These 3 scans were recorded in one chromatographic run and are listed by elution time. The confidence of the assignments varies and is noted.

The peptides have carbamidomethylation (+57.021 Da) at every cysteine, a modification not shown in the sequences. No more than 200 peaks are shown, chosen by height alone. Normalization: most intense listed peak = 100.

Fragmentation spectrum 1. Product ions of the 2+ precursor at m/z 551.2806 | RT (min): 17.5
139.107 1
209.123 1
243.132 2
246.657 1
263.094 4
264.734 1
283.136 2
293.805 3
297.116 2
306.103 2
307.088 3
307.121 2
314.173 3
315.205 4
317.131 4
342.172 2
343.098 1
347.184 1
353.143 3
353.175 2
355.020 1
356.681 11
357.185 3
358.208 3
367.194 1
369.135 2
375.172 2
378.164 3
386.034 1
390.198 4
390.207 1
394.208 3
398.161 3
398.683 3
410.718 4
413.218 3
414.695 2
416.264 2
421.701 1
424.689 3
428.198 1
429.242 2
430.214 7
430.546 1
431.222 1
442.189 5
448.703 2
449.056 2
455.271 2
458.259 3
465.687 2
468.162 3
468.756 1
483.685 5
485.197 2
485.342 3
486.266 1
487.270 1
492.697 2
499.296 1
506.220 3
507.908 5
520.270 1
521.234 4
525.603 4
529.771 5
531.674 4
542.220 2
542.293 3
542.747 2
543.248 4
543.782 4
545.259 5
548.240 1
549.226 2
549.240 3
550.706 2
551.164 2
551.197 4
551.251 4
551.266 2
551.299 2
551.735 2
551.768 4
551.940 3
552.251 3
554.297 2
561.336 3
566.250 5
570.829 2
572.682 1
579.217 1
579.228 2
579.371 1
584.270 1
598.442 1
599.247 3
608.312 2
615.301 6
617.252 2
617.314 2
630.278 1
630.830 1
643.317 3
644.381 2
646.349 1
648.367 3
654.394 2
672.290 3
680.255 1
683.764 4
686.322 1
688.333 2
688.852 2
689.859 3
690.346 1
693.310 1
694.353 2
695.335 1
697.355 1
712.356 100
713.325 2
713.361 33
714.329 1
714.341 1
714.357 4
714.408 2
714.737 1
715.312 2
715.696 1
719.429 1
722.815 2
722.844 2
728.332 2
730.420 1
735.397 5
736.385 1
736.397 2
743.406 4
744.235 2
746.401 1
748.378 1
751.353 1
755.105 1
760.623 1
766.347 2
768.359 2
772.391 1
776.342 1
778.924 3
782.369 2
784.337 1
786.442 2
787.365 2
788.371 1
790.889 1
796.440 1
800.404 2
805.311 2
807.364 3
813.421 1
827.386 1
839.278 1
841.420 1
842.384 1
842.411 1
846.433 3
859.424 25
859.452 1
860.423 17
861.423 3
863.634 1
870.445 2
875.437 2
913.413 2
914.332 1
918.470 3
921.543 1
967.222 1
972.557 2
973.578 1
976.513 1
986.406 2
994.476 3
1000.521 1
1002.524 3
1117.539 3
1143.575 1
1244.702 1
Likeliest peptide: (+42.01)-SLFPEGNPAK (moderate, 80%)
What each peak is: b2+ at 243.132, int. NPA at 283.136, y3+ at 315.205, y7++ at 356.681, y7++ M+1 at 357.185, int. LFP at 358.208, b3+ at 390.198, int. PEGN at 398.161, y8-NH3++ at 421.701, y4+ at 429.242, y8++ at 430.214, y5+ at 486.266, y5+ M+1 at 487.270, int. PEGNPA at 566.250, y6+ at 615.301, y7-H2O+ at 694.353, y7-NH3+ at 695.335, y7+ at 712.356, y7+ M+1 at 713.361, b7+ at 787.365, b7+ M+1 at 788.371, y8-H2O+ at 841.420, y8+ at 859.424, y8+ M+1 at 860.423, y8+ M+2 at 861.423

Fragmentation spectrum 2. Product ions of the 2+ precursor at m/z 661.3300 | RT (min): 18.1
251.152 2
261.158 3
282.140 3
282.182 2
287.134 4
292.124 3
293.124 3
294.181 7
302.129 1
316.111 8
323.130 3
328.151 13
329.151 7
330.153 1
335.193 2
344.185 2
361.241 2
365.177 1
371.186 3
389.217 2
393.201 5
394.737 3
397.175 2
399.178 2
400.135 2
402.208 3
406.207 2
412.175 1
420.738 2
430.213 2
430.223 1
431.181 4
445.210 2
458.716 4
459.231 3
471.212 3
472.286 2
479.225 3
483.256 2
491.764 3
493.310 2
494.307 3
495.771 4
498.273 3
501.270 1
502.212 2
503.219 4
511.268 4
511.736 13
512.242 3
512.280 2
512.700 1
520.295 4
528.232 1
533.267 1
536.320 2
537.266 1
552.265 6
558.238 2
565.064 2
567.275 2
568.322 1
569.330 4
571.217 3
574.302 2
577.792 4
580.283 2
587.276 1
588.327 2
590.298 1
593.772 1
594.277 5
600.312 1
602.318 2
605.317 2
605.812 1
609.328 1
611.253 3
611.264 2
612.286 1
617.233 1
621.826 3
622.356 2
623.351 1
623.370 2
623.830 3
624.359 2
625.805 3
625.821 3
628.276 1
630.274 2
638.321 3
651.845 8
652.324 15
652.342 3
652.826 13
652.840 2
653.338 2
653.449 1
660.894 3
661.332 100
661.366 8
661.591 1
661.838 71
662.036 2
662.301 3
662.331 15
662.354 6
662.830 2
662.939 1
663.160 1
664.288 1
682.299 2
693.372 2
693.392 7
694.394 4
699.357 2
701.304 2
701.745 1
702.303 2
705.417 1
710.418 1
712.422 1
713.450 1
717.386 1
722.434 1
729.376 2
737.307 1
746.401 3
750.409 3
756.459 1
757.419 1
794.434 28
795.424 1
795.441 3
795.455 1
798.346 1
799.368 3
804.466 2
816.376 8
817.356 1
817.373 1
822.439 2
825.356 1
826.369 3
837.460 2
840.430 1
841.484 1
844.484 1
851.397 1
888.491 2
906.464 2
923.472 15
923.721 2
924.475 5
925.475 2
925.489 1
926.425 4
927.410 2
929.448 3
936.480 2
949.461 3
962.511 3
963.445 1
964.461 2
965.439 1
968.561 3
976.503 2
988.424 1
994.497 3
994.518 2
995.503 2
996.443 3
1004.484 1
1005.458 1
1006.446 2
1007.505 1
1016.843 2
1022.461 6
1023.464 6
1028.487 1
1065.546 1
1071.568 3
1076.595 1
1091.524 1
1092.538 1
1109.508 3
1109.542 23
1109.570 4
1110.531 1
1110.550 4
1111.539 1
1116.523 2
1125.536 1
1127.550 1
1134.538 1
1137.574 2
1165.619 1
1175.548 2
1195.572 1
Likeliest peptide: (+42.01)-AVDAETAEKAFK (moderate, 70%)
What each peak is: y2+ at 294.181, int. DAE at 316.111, b3+ at 328.151, y7-NH3++ at 389.217, b4+ at 399.178, b9++ at 479.225, y4+ at 493.310, b5+ at 528.232, y5-NH3+ at 605.317, b6-H2O+ at 611.264, y5+ at 622.356, prec-H2O++ at 652.324, prec-H2O++ M+1 at 652.826, prec++ at 661.332, prec++ M+1 at 661.838, b7-H2O+ at 682.299, y6+ at 693.392, y6+ M+1 at 694.394, y7+ at 794.434, y7+ M+1 at 795.441, y8-NH3+ at 906.464, y8+ at 923.472, y8+ M+1 at 924.475, y8+ M+2 at 925.475, y9-H2O+ at 976.503, y9+ at 994.518, b10+ at 1028.487, y10-H2O+ at 1091.524, y10+ at 1109.542, y10+ M+1 at 1110.550, b11+ at 1175.548

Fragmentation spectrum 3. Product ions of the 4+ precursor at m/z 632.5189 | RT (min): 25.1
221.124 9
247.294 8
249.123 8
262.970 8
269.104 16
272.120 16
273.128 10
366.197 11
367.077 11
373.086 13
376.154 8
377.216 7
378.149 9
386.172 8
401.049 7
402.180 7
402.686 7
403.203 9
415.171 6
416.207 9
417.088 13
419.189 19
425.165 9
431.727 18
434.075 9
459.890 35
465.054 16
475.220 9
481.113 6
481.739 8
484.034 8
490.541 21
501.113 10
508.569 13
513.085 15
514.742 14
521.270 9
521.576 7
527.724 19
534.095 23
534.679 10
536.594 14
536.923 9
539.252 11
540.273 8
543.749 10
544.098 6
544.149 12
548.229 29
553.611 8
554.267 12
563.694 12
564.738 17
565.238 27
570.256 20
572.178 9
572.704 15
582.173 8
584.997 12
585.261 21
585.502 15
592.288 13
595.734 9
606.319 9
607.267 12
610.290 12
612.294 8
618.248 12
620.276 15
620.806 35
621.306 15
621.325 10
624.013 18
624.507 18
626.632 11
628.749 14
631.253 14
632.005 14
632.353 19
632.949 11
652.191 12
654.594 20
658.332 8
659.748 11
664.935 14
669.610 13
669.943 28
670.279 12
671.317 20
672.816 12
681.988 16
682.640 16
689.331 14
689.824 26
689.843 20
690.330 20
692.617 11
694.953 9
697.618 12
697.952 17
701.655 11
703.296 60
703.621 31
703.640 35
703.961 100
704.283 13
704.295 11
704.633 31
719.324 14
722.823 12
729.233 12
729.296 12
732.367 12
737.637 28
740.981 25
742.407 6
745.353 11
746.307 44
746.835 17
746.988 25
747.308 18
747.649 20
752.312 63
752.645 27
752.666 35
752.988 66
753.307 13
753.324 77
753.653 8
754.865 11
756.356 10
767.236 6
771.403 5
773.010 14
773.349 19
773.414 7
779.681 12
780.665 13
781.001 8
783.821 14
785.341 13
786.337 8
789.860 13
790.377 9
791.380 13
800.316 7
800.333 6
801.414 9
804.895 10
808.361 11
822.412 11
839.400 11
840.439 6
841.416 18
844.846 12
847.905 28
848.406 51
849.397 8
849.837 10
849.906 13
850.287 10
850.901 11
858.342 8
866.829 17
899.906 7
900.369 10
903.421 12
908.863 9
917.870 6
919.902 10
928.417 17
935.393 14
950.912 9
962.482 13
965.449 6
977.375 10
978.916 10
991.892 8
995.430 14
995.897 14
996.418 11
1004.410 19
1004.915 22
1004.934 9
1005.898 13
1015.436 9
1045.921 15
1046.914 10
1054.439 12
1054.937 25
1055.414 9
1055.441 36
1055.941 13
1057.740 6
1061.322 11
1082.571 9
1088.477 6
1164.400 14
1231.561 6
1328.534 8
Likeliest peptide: not identified

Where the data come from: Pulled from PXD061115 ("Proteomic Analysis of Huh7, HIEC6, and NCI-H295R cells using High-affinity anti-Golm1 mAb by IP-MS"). In terms of species, the sample is from Homo sapiens. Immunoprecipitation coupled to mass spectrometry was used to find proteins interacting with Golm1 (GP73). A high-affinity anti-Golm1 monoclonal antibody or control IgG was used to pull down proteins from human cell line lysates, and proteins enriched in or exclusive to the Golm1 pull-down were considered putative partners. Conditions of this sample: strain: HIEC-6; treatment: anti-Golm1 (GP73) antibody pull-down; extract: immunoprecipitation. Proteins were cut into peptides with trypsin. The mass spectrometer was Bruker Daltonics timsTOF series.